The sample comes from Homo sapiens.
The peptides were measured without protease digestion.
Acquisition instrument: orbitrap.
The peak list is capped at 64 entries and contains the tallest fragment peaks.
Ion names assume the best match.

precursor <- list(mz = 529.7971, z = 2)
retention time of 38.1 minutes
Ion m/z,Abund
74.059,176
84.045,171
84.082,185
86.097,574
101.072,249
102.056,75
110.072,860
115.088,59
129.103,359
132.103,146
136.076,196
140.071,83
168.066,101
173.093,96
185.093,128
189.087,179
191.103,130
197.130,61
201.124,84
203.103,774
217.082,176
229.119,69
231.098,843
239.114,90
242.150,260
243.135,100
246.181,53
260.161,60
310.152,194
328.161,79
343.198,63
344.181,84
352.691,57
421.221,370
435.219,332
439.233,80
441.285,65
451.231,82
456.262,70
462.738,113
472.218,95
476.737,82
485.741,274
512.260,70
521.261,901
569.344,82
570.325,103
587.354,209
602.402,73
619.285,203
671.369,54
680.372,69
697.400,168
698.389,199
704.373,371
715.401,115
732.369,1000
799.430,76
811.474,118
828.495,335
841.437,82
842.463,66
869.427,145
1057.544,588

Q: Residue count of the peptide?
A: 9 residues.

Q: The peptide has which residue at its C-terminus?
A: Residue: leucine or isoleucine (L/I).

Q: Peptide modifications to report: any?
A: Negative.

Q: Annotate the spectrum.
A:
  132.10 y1+ +I
  260.16 y2+ +Q
  587.35 y5+ +KAQ
  715.40 y6+ +Q
  828.50 y7+ +L
  231.10 b2+ +TE
  344.18 b3+ +L
  671.37 b6+ +QKA
  799.43 b7+ +Q
  242.15 y2-H2O+
  243.14 y2-NH3+
  570.33 y5-NH3+
  698.39 y6-NH3+
  811.47 y7-NH3+
  74.06 a1+
  203.10 a2+
  328.16 int AQQ
  441.29 int LQKA
  84.05 immonium E-H2O
  84.08 immonium K-NH3
  86.10 immonium L/I
  101.07 immonium Q
  102.06 immonium E

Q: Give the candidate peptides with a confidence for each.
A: TELQKAQQI
Confidence: 99%

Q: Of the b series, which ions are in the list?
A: b2, b3, b6 and b7.